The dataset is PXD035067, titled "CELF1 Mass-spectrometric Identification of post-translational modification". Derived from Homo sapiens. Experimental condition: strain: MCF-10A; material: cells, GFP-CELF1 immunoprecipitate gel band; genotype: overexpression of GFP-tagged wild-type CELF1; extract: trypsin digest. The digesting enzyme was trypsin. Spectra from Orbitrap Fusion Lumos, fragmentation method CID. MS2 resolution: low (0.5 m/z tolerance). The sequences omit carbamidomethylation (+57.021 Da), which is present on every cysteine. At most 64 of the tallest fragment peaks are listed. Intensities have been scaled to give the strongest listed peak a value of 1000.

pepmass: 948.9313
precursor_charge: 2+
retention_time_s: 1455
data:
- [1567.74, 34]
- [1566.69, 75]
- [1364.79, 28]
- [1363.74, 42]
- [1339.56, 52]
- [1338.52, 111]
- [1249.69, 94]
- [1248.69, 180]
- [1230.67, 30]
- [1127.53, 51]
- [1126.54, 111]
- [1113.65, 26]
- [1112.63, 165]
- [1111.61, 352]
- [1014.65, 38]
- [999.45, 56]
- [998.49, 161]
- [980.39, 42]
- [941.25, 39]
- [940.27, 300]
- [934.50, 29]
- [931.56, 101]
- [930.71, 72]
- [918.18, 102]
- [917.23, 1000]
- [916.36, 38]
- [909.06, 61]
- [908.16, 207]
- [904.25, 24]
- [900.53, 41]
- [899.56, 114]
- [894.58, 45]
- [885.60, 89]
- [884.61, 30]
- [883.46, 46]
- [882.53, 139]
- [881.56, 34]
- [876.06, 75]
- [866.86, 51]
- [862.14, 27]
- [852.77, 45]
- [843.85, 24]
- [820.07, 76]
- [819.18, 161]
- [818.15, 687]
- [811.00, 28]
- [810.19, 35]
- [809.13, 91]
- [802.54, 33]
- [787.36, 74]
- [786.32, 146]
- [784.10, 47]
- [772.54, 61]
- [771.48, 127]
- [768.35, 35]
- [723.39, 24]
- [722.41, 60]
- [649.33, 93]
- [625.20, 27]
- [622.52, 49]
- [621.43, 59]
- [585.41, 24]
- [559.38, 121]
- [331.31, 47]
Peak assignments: y3 at 331.31, y5 at 559.38, a6 at 621.43, b6 at 649.33, b7-H2O at 768.35, y7 at 771.48, y7 iso1 at 772.54, b7 at 786.32, b7 iso1 at 787.36, y15-H2O^2+ at 809.13, y15^2+ at 818.15, y8-H2O at 881.56, y8-NH3 at 882.53, y8 at 899.56, y8 iso1 at 900.53, p-H2O^2+ at 940.27, b9-H2O at 980.39, b9 at 998.49, b9 iso1 at 999.45, y9 at 1014.65, y10 at 1111.61, y10 iso1 at 1112.63, b10 at 1126.54, b10 iso1 at 1127.53, y11-H2O at 1230.67, y11 at 1248.69, y11 iso1 at 1249.69, b12 at 1338.52, b12 iso1 at 1339.56, y12 at 1363.74, y12 iso1 at 1364.79, b14 at 1566.69, b14 iso1 at 1567.74
Candidate: M[+15.9949]N[+0.9840]GTLDHPDQPDLDAIK
Assignment confidence: 95%
Modifications: oxidation on M1 and deamidation on N2
Chemical formula: C79H125N21O31S
Share of listed intensity explained: 58%
Backbone bonds with an ion: 9 of 16
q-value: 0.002
Protein: CUGBP Elav-like family member 1 (CELF1, Q92879)
Protein positions: 1-17
Measured neutral mass: 1895.848 Da
Order not shown by the fragments: M1-N2, G3-L5, P11-D12, L13-D14, A15-K17